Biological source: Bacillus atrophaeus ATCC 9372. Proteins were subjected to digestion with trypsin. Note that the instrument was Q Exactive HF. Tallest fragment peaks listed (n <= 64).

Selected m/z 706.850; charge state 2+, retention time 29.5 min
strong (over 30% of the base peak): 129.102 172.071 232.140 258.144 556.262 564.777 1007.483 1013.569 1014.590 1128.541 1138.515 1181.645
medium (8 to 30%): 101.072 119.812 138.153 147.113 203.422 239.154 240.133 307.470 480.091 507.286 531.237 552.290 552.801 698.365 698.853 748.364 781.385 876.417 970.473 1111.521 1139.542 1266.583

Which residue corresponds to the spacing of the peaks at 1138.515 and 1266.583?
Peak-to-peak difference 128.068; matches glutamine (Q), residue mass 128.059.

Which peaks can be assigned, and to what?
101.072 = immonium Q, 129.102 = y1-H2O, 147.113 = y1, 172.071 = b2, 258.144 = y2-NH3, 556.262 = y9-NH3++, 564.777 = y9++, 781.385 = b7, 1007.483 = b9, 1111.521 = y9-NH3, 1128.541 = y9, 1138.515 = b10, 1266.583 = b11

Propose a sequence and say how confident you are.
GNLPNREPEMQK
Confidence in the match: 0.99

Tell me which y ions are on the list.
y1 and y9.

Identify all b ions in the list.
b2, b7, b9, b10 and b11.